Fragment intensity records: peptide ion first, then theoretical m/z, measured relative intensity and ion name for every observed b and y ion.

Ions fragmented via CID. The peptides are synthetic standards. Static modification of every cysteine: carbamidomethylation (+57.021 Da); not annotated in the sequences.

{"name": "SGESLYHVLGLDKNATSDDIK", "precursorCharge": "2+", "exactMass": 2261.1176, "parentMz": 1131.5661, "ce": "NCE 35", "ions": {"375.224": [0.05, "y3"], "490.251": [0.02, "y4"], "577.283": [0.05, "y5"], "637.283": [0.02, "b6"], "678.330": [0.05, "y6"], "695.365": [0.03, "y13^2+"], "700.364": [0.02, "b13^2+"], "744.899": [0.01, "y14^2+"], "749.368": [0.07, "y7"], "757.386": [0.02, "b14^2+"], "774.342": [0.18, "b7"], "792.904": [0.04, "b15^2+"], "813.428": [0.10, "y15^2+"], "843.428": [0.02, "b16^2+"], "863.411": [0.13, "y8"], "873.410": [0.46, "b8"], "886.944": [0.02, "b17^2+"], "894.960": [0.10, "y16^2+"], "944.458": [0.10, "b18^2+"], "951.502": [0.07, "y17^2+"], "986.494": [0.47, "b9"], "991.505": [0.40, "y9"], "995.018": [0.20, "y18^2+"], "1001.971": [1.00, "b19^2+"], "1043.516": [0.14, "b10"], "1058.513": [0.17, "b20^2+"], "1059.539": [0.19, "y19^2+"], "1088.050": [0.09, "y20^2+"], "1106.532": [0.18, "y10"], "1156.600": [0.22, "b11"], "1219.616": [0.09, "y11"], "1271.627": [0.36, "b12"], "1276.638": [0.44, "y12"], "1389.722": [0.44, "y13"], "1399.722": [0.08, "b13"], "1488.790": [0.18, "y14"], "1513.765": [0.02, "b14"], "1584.802": [0.08, "b15"], "1625.849": [0.12, "y15"], "1685.849": [0.07, "b16"], "1772.881": [0.01, "b17"], "1788.913": [0.03, "y16"], "1887.908": [0.13, "b18"]}}

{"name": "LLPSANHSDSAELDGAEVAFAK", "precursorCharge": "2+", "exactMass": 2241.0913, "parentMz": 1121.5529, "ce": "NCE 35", "ions": {"365.218": [0.02, "y3"], "436.255": [0.03, "y4"], "535.324": [0.03, "y5"], "596.340": [0.01, "b6"], "664.366": [0.01, "y6"], "668.331": [0.01, "b13^2+"], "733.399": [0.04, "b7"], "789.873": [0.02, "b16^2+"], "792.425": [0.18, "y8"], "820.431": [0.04, "b8"], "823.886": [0.02, "y16^2+"], "854.395": [0.02, "b17^2+"], "880.908": [0.02, "y17^2+"], "903.929": [0.03, "b18^2+"], "907.452": [0.06, "y9"], "916.427": [0.01, "y18^2+"], "935.458": [0.11, "b9"], "959.943": [0.01, "y19^2+"], "1008.469": [1.00, "y20^2+"], "1012.982": [0.03, "b20^2+"], "1020.536": [0.07, "y10"], "1022.490": [0.03, "b10"], "1048.500": [0.02, "b21^2+"], "1065.011": [0.03, "y21^2+"], "1093.527": [0.03, "b11"], "1149.579": [0.04, "y11"], "1220.616": [0.04, "y12"], "1222.570": [0.04, "b12"], "1307.648": [0.12, "y13"], "1335.654": [0.05, "b13"], "1422.675": [0.06, "y14"], "1450.681": [0.20, "b14"], "1509.707": [0.10, "y15"], "1578.740": [0.02, "b16"], "1646.766": [0.07, "y16"], "1707.782": [0.04, "b17"], "1760.809": [0.02, "y17"], "1806.850": [0.05, "b18"], "1877.888": [0.04, "b19"]}}

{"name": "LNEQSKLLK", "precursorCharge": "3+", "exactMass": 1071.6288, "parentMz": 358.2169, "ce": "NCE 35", "ions": {"130.602": [0.04, "y2^2+"], "147.113": [0.05, "y1"], "187.144": [0.02, "y3^2+"], "228.134": [0.08, "b2"], "251.192": [0.01, "y4^2+"], "260.197": [0.03, "y2"], "294.708": [0.02, "y5^2+"], "373.281": [0.05, "y3"], "407.227": [0.01, "b7^2+"], "423.258": [0.41, "y7^2+"], "463.769": [0.07, "b8^2+"], "480.280": [1.00, "y8^2+"], "485.235": [0.03, "b4"], "501.376": [0.02, "y4"], "588.408": [0.02, "y5"], "716.466": [0.01, "y6"]}}

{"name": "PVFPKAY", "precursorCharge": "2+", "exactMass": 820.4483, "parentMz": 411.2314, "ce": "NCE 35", "ions": {"182.081": [0.16, "y1"], "197.128": [0.37, "b2"], "253.118": [0.08, "y2"], "313.171": [0.01, "y5^2+"], "320.694": [0.06, "b6^2+"], "344.197": [0.12, "b3"], "381.213": [0.07, "y3"], "478.266": [0.26, "y4"], "569.345": [0.06, "b5"], "625.334": [1.00, "y5"], "640.382": [0.12, "b6"], "724.403": [0.09, "y6"]}}

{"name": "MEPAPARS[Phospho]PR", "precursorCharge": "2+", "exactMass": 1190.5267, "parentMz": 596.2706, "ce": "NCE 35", "ions": {"175.119": [0.02, "y1"], "261.090": [0.04, "b2"], "272.172": [0.43, "y2"], "333.658": [0.02, "y5^2+"], "358.143": [0.02, "b3"], "382.184": [0.15, "y6^2+"], "417.703": [0.31, "y7^2+"], "429.180": [0.05, "b4"], "439.170": [0.01, "y3"], "460.688": [0.01, "b8^2+"], "466.229": [1.00, "y8^2+"], "526.233": [0.03, "b5"], "530.750": [0.02, "y9^2+"], "666.308": [0.02, "y5"], "753.371": [0.02, "b7"], "763.361": [0.15, "y6"], "834.398": [0.02, "y7"], "920.370": [0.18, "b8"], "931.451": [0.09, "y8"]}}

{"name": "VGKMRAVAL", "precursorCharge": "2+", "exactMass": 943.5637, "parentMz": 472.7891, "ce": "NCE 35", "ions": {"157.097": [0.03, "b2"], "203.139": [0.12, "y2"], "285.192": [0.04, "b3"], "302.207": [0.01, "y3"], "322.189": [0.03, "b6^2+"], "371.723": [0.37, "b7^2+"], "373.245": [0.03, "y4"], "394.744": [0.46, "y7^2+"], "407.242": [1.00, "b8^2+"], "416.233": [0.45, "b4"], "423.255": [0.47, "y8^2+"], "529.346": [0.11, "y5"], "572.334": [0.04, "b5"], "643.371": [0.15, "b6"], "660.386": [0.32, "y6"], "742.439": [0.29, "b7"], "788.481": [0.03, "y7"], "813.476": [0.12, "b8"], "845.503": [0.04, "y8"]}}